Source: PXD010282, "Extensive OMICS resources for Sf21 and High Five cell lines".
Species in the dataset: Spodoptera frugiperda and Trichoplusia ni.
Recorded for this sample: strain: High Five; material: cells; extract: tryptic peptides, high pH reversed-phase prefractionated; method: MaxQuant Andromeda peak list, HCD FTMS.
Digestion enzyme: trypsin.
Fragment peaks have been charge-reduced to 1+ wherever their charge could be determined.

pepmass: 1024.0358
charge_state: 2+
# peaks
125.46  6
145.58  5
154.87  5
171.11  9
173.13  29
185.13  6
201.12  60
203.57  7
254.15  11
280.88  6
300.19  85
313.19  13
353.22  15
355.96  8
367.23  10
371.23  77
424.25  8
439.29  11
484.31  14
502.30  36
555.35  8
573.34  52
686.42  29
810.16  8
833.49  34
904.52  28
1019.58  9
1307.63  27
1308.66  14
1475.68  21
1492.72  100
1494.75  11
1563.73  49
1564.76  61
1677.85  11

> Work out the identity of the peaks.
502.30 -> y4+, 573.34 -> y5+, 686.42 -> y6+, 833.49 -> y7+, 904.52 -> y8+, 1307.63 -> y11+, 1492.72 -> y13+, 1563.73 -> y14+, 201.12 -> b2+, 300.19 -> b3+, 371.23 -> b4+, 484.31 -> b5+, 555.35 -> b6+, 1475.68 -> y13-NH3+, 353.22 -> b4-H2O+, 173.13 -> a2+, 171.11 -> internal VA, 185.13 -> internal AL, 313.19 -> internal ALAG

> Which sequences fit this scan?
SLVALAGQC[Carbamidomethyl]ENAFLANQLK
Estimated probability: 99%
Lower-ranked matches: none close

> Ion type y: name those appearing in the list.
y4, y5, y6, y7, y8, y11, y13 and y14.

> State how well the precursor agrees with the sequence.
+0.1 ppm, based on a calculated m/z of 1024.0357.